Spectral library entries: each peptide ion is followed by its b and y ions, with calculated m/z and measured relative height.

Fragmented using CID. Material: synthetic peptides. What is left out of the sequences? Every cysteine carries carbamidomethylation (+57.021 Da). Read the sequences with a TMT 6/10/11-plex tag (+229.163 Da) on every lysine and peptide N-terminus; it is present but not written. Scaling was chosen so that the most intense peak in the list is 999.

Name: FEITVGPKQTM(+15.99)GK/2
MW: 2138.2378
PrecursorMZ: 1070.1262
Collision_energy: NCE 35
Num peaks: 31
376.276 375 y(1)
377.239 250 b(1)
433.297 83 y(2)
506.281 541 b(2)
619.365 624 b(3)
632.378 42 y(7)^2
660.889 208 y(8)^2
665.910 42 b(8)^2
681.380 83 y(4)
710.423 42 y(9)^2
720.413 708 b(4)
760.947 166 y(10)^2
780.464 83 b(10)^2
809.439 83 y(5)
817.489 166 y(11)^2
819.481 958 b(5)
853.981 83 b(11)^2
876.503 458 b(6)
882.010 125 y(12)^2
882.492 250 b(12)^2
973.556 42 b(7)
1263.750 291 y(7)
1320.771 999 y(8)
1330.813 125 b(8)
1419.839 208 y(9)
1458.872 208 b(9)
1520.887 250 y(10)
1559.920 42 b(10)
1633.971 125 y(11)
1763.014 42 y(12)
1763.977 333 b(12)

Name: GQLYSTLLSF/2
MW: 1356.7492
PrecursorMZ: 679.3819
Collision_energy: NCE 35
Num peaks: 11
253.118 466 y(2)
366.202 266 y(3)
479.286 67 y(4)
528.334 133 b(3)
580.334 67 y(5)
667.366 133 y(6)
691.398 266 b(4)
778.430 133 b(5)
879.477 266 b(6)
992.561 999 b(7)
1105.646 932 b(8)

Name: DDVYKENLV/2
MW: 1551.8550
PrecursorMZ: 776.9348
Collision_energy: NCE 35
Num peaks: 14
345.213 100 y(3)
460.224 390 b(2)
540.310 140 b(5)^2
559.292 80 b(3)
604.832 310 b(6)^2
661.853 999 b(7)^2
718.395 869 b(8)^2
722.356 60 b(4)
831.514 90 y(5)
994.577 170 y(6)
1079.614 10 b(5)
1093.646 320 y(7)
1208.672 140 y(8)
1322.699 10 b(7)

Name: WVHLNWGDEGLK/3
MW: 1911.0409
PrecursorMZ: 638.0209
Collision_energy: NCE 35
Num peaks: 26
326.692 260 b(3)^2
376.276 549 y(1)
383.234 140 b(4)^2
416.250 50 b(1)
440.256 919 b(5)^2
489.360 200 y(2)
515.318 170 b(2)
517.279 140 y(7)^2
533.295 410 b(6)^2
546.381 679 y(3)
561.806 240 b(7)^2
574.301 70 y(8)^2
619.319 999 b(8)^2
652.377 300 b(3)
675.424 549 y(4)
683.841 669 b(9)^2
699.372 60 y(10)^2
712.351 470 b(10)^2
765.461 220 b(4)
768.893 320 b(11)^2
790.451 230 y(5)
847.472 559 y(6)
879.504 190 b(5)
1033.552 200 y(7)
1065.583 10 b(6)
1147.594 70 y(8)

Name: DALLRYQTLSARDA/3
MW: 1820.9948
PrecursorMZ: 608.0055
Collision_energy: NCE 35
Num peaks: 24
345.197 10 b(1)
361.183 30 y(3)
399.755 270 b(5)^2
432.220 80 y(4)
481.287 360 b(6)^2
512.757 20 y(9)^2
519.252 390 y(5)
529.318 20 b(3)
545.316 999 b(7)^2
590.807 30 y(10)^2
595.840 180 b(8)^2
632.336 310 y(6)
652.382 180 b(9)^2
695.898 150 b(10)^2
703.891 20 y(12)^2
731.417 60 b(11)^2
733.384 569 y(7)
739.410 20 y(13)^2
798.503 190 b(5)
809.467 10 b(12)^2
861.442 220 y(8)
961.567 100 b(6)
1024.506 90 y(9)
1089.625 30 b(7)

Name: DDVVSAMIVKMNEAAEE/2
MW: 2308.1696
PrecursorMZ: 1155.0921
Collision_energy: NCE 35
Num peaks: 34
345.197 180 b(1)
460.224 260 b(2)
559.292 100 b(3)
575.784 20 y(8)^2
658.361 120 b(4)
662.263 10 y(6)
745.393 120 b(5)
747.381 40 y(11)^2
758.944 200 b(10)^2
782.899 70 y(12)^2
816.430 170 b(6)
824.464 70 b(11)^2
826.415 20 y(13)^2
875.949 80 y(14)^2
881.486 220 b(12)^2
946.007 549 b(13)^2
947.471 240 b(7)
981.526 380 b(14)^2
982.997 20 y(16)^2
1017.044 490 b(15)^2
1060.555 220 b(8)
1081.566 999 b(16)^2
1159.623 30 b(9)
1249.630 90 y(9)
1362.714 70 y(10)
1493.754 120 y(11)
1516.881 90 b(10)
1564.791 40 y(12)
1647.921 20 b(11)
1651.823 60 y(13)
1750.892 100 y(14)
1761.964 30 b(12)
1849.960 140 y(15)
1964.987 120 y(16)

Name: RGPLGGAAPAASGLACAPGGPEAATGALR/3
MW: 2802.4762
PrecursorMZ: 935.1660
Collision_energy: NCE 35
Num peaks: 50
416.262 20 y(4)
419.758 20 b(7)^2
455.277 20 b(8)^2
517.309 40 y(5)
539.322 40 b(10)^2
548.791 250 y(12)^2
574.841 40 b(11)^2
584.309 50 y(13)^2
588.346 60 y(6)
618.357 30 b(12)^2
646.867 160 b(13)^2
659.383 80 y(7)
699.843 10 y(15)^2
703.409 290 b(14)^2
738.928 380 b(15)^2
788.426 20 y(8)
818.943 599 b(16)^2
828.412 10 y(18)^2
838.510 30 b(7)
854.462 749 b(17)^2
885.479 100 y(9)
899.449 40 y(20)^2
902.988 120 b(18)^2
909.547 80 b(8)
942.500 90 y(10)
947.976 20 y(21)^2
960.010 60 b(20)^2
999.522 100 y(11)
1073.057 60 b(22)^2
1077.637 20 b(10)
1096.575 999 y(12)
1108.576 50 b(23)^2
1144.094 50 b(24)^2
1148.674 30 b(11)
1167.612 180 y(13)
1194.618 30 b(25)^2
1209.613 20 y(28)^2
1223.129 20 b(26)^2
1235.706 20 b(12)
1258.647 30 b(27)^2
1292.727 30 b(13)
1315.190 60 b(28)^2
1327.642 190 y(14)
1398.679 100 y(15)
1405.811 40 b(14)
1476.848 60 b(15)
1568.785 20 y(17)
1636.879 20 b(16)
1655.817 20 y(18)
1707.916 110 b(17)